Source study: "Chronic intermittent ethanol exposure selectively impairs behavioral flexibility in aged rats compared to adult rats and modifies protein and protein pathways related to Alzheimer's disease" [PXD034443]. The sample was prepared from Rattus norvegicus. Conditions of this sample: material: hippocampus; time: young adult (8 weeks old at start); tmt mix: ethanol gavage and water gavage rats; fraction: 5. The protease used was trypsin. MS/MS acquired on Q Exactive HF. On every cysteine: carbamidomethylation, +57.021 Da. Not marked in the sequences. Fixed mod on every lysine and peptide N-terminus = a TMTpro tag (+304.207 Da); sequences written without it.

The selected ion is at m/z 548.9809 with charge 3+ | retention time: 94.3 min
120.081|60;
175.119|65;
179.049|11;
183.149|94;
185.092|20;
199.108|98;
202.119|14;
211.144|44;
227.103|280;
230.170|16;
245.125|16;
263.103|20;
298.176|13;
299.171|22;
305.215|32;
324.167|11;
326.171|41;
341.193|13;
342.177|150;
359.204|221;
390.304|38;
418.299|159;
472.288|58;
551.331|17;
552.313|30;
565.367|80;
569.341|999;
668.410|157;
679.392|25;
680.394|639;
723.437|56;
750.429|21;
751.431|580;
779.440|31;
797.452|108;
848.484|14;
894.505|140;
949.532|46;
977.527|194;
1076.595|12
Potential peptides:
1. LFDAPEVPLPSR (confidence 99%)
PTMs: only the fixed ones
Elemental formula: C70[13C]7H122N16[15N]2O21
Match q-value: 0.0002
Taxon: Rattus norvegicus
Residues the ladder does not order: P10-S11
Labelled peaks:
- 120.081: imm F
- 175.119: y_1
- 183.149: internal PL-CO
- 185.092: internal PS
- 199.108: internal PE-CO
- 211.144: internal PL
- 227.103: internal PE
- 245.125: y_2-NH3
- 263.103: internal FD
- 298.176: internal LPS
- 305.215: intact tag
- 326.171: internal PEV
- 341.193: y_3-H2O
- 342.177: y_3-NH3
- 359.204: y_3
- 390.304: a_1
- 418.299: b_1
- 472.288: y_4
- 551.331: y_5-H2O
- 552.313: y_5-NH3
- 565.367: b_2
- 569.341: y_5
- 668.410: y_6
- 680.394: b_3
- 723.437: a_4
- 751.431: b_4
- 779.440: y_7-H2O
- 797.452: y_7
- 848.484: b_5
- 894.505: y_8
- 949.532: a_6
- 977.527: b_6
- 1076.595: b_7